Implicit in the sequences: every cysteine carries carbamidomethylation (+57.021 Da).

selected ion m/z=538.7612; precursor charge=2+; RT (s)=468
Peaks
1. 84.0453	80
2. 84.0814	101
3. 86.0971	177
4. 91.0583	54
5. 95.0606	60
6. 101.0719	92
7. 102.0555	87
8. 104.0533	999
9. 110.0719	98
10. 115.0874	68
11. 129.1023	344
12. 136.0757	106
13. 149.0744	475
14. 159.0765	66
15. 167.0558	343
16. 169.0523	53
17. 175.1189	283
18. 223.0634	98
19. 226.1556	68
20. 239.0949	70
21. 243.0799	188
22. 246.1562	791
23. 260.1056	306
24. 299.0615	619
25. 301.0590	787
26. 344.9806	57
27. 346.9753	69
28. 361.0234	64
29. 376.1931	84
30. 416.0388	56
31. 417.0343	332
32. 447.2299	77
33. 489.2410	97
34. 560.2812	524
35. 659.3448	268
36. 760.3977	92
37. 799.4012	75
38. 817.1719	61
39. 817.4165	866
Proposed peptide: MQGTVAAGDAR
Conf.: near certain, 99%
Close rivals: none found
Theoretical neutral mass: 1075.5080 Da
Intensity explained: 52%
Backbone bonds with an ion: 7 of 10
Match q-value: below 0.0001
Species: Myxococcus xanthus
Observed mass: 1075.508 Da
Stretches of unproven order: M1-Q2, A7-D9
Peaks accounted for:
84.0453,imm. Q-NH3
101.0719,imm. Q
104.0533,imm. M
159.0765,internal-GT
175.1189,y1
243.0799,b2-NH3
246.1562,y2
260.1056,b2
489.2410,y5
560.2812,y6
659.3448,y7
760.3977,y8
799.4012,y9-H2O
817.4165,y9

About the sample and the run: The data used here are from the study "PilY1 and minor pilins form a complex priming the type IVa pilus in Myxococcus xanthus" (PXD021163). Organism: Myxococcus xanthus DK 1622. Sample conditions: strain: DK1622 derivative. The digest was prepared with trypsin. Instrument | Q Exactive.